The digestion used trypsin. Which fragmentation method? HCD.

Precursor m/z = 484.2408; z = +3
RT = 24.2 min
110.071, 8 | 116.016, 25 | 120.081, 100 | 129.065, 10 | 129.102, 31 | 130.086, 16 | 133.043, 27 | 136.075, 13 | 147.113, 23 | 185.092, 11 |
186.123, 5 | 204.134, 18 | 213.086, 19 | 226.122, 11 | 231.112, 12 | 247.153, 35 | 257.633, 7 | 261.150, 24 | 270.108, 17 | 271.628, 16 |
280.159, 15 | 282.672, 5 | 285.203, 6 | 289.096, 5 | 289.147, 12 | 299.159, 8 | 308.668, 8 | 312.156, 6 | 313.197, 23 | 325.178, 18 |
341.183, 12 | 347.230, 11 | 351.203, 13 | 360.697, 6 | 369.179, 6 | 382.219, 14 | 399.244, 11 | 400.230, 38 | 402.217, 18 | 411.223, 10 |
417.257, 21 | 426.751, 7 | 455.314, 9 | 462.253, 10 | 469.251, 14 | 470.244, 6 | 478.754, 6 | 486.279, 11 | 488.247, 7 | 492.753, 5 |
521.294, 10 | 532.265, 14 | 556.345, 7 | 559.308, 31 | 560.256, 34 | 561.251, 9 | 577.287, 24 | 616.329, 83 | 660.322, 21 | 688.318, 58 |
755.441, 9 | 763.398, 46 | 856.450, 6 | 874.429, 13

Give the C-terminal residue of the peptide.
Lysine, symbol K.

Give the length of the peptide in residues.
Its length is 13 residues.

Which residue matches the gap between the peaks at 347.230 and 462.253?
The difference is 115.023, which corresponds to aspartate (D), residue mass 115.027.

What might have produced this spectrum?
RGVSC[Carbamidomethyl]QFGPDVTK
Certainty: 99%

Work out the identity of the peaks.
120.08 immonium F, 616.33 y6, 688.32 b6, 763.40 y7, 400.23 b4, 560.26 b5, 559.31 y5, 129.10 y1-H2O, 133.04 immonium C(cam), 147.11 y1, 313.20 b3, 660.32 a6, 213.09 int. PD, 270.11 int. GPD, 130.09 y1-NH3, 271.63 b5-H2O^2, 280.16 y5^2, 382.22 b4-H2O, 532.27 a5, 874.43 y8-NH3, 185.09 int. PD-CO, 347.23 y3, 462.25 y4, 561.25 y10-NH3^2, 308.67 y6^2, 312.16 int. PDV, 369.18 int. GPDV, 285.20 a3, 289.10 int. C[Carbamidomethyl]Q

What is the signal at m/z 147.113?
The peak at m/z 147.113 is y1: the last residue (K), charge 1+.

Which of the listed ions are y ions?
y1, y3, y4, y5, y6 and y7.

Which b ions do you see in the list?
b3, b4, b5 and b6.